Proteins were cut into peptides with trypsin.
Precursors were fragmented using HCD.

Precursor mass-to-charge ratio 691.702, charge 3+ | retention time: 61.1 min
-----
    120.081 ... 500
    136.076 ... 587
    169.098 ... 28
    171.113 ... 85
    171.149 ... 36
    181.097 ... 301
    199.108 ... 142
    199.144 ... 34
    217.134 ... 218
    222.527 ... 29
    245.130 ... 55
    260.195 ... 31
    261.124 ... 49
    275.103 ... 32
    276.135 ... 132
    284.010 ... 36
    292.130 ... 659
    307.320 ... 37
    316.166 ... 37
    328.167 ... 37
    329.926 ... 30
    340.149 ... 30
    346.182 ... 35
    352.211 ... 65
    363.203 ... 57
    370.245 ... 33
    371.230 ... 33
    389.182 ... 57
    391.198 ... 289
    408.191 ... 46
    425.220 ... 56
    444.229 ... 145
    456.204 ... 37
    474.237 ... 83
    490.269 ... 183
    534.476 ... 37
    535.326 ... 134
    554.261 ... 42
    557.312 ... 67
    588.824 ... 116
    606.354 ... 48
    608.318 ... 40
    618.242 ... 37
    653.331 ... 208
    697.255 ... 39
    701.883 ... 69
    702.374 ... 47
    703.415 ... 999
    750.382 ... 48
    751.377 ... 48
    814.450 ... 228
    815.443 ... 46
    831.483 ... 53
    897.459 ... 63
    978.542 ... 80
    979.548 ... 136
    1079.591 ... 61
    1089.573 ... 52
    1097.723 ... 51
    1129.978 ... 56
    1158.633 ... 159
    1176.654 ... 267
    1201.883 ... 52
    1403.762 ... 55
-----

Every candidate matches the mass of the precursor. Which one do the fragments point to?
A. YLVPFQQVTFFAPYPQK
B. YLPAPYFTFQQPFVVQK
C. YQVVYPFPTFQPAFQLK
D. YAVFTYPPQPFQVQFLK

Option C: YQVVYPFPTFQPAFQLK.

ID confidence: 99%
Annotation:
120.081,imm(F)
136.076,imm(Y)
169.098,internal PA
171.113,internal PT-CO
171.149,internal VV-CO
181.097,internal PT-H2O
199.108,internal PT
199.144,internal VV
217.134,internal PF-CO
245.130,internal PF
260.195,y2
261.124,internal YP
275.103,b2-NH3
276.135,internal FQ
292.130,b2
316.166,internal PAF
352.211,y6++
363.203,a3
370.245,y3-H2O
371.230,y3-NH3
391.198,b3
408.191,internal YPF
474.237,internal PTFQ
490.269,b4
535.326,y4
557.312,internal PAFQL
588.824,y10++
606.354,y5
653.331,b5
701.883,y12-H2O++
702.374,y12-NH3++
703.415,y6
750.382,b6
814.450,y7-NH3
831.483,y7
897.459,b7
978.542,y8
1079.591,y9
1158.633,y10-H2O
1176.654,y10